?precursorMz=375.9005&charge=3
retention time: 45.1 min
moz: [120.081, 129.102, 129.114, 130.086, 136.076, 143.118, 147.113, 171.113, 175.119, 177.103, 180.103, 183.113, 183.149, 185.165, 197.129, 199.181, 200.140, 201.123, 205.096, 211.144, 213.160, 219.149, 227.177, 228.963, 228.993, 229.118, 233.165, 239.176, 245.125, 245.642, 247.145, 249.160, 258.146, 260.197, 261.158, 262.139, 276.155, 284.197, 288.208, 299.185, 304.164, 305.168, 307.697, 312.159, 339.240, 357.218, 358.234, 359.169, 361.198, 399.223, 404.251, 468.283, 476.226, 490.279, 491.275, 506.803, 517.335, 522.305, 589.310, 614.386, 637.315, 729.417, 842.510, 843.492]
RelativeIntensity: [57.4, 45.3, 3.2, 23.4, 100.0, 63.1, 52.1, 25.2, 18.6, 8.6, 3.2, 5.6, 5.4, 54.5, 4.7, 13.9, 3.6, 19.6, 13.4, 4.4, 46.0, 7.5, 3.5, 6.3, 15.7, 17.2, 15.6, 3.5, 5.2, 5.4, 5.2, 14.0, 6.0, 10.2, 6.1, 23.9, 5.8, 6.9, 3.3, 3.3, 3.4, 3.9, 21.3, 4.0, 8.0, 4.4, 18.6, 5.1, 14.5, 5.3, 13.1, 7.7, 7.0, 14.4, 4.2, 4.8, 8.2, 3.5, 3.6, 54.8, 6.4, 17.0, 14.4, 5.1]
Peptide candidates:
1) LGLLDPLKEK [high]
Mods: none
Chemical formula: C52H92N12O15
Share of listed intensity explained: 38%
Cleavages seen: 9 of 9
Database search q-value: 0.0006
Residues whose order the peaks leave open: none
Annotated peaks: 129.102: y1-H2O; 130.086: y1-NH3; 143.118: a2; 147.113: y1; 171.113: b2; 258.146: y2-H2O; 276.155: y2; 284.197: b3; 299.185: y5-NH3 2+; 307.697: y5 2+; 339.240: internal-PLK; 399.223: internal-GLLD; 404.251: y3; 468.283: internal-PLKE; 506.803: y9 2+; 517.335: y4; 614.386: y5; 729.417: y6

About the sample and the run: Protease for the digest: trypsin. Instrument: Orbitrap Exploris 480 (fragmentation by HCD).